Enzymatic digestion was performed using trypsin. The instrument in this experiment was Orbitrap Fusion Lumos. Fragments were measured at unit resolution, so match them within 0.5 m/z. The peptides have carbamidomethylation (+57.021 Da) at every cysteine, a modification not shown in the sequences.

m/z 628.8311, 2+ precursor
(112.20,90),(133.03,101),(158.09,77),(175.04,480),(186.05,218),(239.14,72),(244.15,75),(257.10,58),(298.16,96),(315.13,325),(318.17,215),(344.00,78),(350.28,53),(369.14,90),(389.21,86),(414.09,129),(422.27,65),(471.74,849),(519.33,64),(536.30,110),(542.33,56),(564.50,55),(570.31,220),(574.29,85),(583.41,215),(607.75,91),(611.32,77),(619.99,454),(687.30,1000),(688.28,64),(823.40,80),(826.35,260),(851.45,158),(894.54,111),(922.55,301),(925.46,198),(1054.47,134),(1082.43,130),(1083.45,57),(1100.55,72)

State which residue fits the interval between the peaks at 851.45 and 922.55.
Difference 71.10, in line with alanine (A) (residue mass 71.04).

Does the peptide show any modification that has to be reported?
None.

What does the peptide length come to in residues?
11 residues in total.

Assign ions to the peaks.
{"y1": 175.04, "b2": 186.05, "b3-NH3": 298.16, "b3": 315.13, "y2-NH3": 318.17, "y3-NH3": 389.21, "b4": 414.09, "y7++": 422.27, "y8++": 471.74, "y4": 519.33, "y9++": 536.30, "b5": 570.31, "precursor-H2O++": 619.99, "y6": 687.30, "y6 isotope": 688.28, "a8": 823.40, "y7-NH3": 826.35, "b8": 851.45, "b9": 922.55, "y8-NH3": 925.46, "y9-NH3 or a10": 1054.47, "b10": 1082.43, "b10 isotope": 1083.45}

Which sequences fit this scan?
ANEVRPALACR
Assignment confidence: firm, 99%

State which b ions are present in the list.
b2, b3, b4, b5, b8, b9 and b10.

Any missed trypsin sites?
No missed cleavages.

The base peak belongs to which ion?
What appears at m/z 687.30 is y6, namely the last 6 residues (PALACR), charge 1+.

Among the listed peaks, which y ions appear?
y1, y4, y6, y7, y8 and y9.